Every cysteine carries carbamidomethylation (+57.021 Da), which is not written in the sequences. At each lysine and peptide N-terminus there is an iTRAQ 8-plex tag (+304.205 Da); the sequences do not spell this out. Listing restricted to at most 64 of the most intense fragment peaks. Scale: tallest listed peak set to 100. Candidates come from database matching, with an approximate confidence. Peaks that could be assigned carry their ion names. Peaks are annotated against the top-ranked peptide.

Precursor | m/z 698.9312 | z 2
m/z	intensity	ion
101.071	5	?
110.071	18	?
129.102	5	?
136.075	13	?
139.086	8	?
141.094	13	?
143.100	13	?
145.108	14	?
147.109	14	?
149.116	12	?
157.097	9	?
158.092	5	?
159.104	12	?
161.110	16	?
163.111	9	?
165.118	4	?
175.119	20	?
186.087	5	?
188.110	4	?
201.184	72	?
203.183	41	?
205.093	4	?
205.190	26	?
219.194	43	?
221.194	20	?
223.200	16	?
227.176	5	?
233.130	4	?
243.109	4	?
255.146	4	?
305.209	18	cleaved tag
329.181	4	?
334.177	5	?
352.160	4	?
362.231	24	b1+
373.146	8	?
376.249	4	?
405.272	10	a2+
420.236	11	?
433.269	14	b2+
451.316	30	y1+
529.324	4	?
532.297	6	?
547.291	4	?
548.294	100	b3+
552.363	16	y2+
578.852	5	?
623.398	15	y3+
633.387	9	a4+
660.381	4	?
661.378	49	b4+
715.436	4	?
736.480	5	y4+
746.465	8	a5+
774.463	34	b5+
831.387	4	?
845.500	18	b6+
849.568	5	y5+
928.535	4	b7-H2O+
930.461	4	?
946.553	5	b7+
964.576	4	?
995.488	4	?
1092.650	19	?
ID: GADLLATK 99%
Modified residues: only the fixed ones
Chemical formula: C48[13C]14H109N15[15N]2O18
Calculated monoisotopic mass: 1395.8547 Da
Mass error: -4.9 ppm
Share of listed intensity explained: 40%
Protein: J domain-containing protein (PHATRDRAFT_38015, B7G4P7)
Protein's organism: Phaeodactylum tricornutum

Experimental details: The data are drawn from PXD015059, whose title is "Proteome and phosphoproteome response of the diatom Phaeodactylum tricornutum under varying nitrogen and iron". Sample organism: Phaeodactylum tricornutum. Recorded for this sample: material: cells. Protein cleavage by trypsin. The mass spectrometer was LTQ Orbitrap Velos.